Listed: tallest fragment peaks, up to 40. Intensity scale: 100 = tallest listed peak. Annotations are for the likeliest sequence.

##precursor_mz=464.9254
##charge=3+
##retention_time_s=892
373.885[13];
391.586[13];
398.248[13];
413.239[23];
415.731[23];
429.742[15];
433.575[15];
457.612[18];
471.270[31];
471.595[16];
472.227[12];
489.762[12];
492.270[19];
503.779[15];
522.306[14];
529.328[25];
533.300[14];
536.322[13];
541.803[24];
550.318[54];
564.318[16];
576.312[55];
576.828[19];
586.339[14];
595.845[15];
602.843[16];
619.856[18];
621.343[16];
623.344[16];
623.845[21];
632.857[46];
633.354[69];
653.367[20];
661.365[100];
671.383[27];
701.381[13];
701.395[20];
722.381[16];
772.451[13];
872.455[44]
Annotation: 398.25 -> int GLAR; 564.32 -> y5; 576.31 -> y11++; 576.83 -> b12-H2O++; 621.34 -> y6; 623.85 -> y12-H2O++; 632.86 -> y12++; 633.35 -> y12++ isotope; 653.37 -> b7-H2O; 661.37 -> y13++; 671.38 -> b7; 722.38 -> y7
Ranked matches:
- AGLARTTTGNKVFG	highly likely, 90%
Error: +1.6 ppm; Explained intensity: 44%; Bond coverage: 6 of 13; Protein: Large ribosomal subunit protein uL18 (Rpl5, P47962); Neutral mass: 1391.754 Da; Stretches of unproven order: A4-T7, N10-G14

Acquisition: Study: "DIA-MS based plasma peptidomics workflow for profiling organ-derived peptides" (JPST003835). Sample origin: Mus musculus. Sample conditions: material: liver; extract: endogenous peptide extract. No protease digestion was performed before the peptides were measured. Measured on timsTOF HT.